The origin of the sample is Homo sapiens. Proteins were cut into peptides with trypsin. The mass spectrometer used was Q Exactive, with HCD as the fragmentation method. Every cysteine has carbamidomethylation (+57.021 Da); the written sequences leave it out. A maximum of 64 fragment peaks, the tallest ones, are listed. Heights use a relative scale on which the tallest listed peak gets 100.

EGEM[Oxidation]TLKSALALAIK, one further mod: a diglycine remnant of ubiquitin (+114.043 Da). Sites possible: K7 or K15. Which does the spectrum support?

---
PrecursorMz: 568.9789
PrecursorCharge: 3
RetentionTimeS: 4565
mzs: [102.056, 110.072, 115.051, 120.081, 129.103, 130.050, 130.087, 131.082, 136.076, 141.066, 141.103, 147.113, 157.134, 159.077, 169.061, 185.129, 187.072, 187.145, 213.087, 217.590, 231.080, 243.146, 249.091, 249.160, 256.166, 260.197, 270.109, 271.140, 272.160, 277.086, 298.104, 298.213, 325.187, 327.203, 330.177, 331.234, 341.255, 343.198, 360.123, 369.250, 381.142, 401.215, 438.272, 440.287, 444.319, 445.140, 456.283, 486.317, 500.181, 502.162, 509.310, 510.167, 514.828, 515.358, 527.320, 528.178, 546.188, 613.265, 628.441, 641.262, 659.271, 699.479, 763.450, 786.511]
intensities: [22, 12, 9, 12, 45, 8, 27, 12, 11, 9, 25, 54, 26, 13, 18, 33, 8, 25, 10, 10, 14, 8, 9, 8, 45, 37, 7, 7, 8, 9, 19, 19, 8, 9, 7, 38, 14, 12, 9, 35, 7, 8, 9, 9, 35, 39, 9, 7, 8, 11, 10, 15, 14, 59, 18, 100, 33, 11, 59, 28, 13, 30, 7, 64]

The site is K7: EGEM[Oxidation]TLK[GG]SALALAIK. The ions y(5)+ at 515.358, y(6)+ at 628.441 and y(8)+ at 786.511 fit K7 and not K15.

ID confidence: 0.99
Peak labels:
786.511,y(8)+
515.358,y(5)+
628.441,y(6)+
147.113,y(1)+
256.166,int(ALA)
129.103,y(1)-H2O+
445.140,b(4)-H2O+
331.234,y(3)+
260.197,y(2)+
369.250,int(ALAL)
444.319,y(4)+
546.188,b(5)-H2O+
185.129,int(AL)
699.479,y(7)+
130.087,y(1)-NH3+
157.134,int(AL-CO)
102.056,a(1)+
298.213,int(LAL)
298.104,b(3)-H2O+
169.061,b(2)-H2O+
514.828,y(9)++
231.080,int(M[Oxidation]T-H2O)
659.271,b(6)-H2O+
159.077,a(2)+
343.198,int(SALA)
277.086,int(EM[Oxidation])
249.091,int(M[Oxidation]T)
187.072,b(2)+
272.160,int(SAL)
401.215,int(K[GG]SA)
330.177,int(K[GG]S)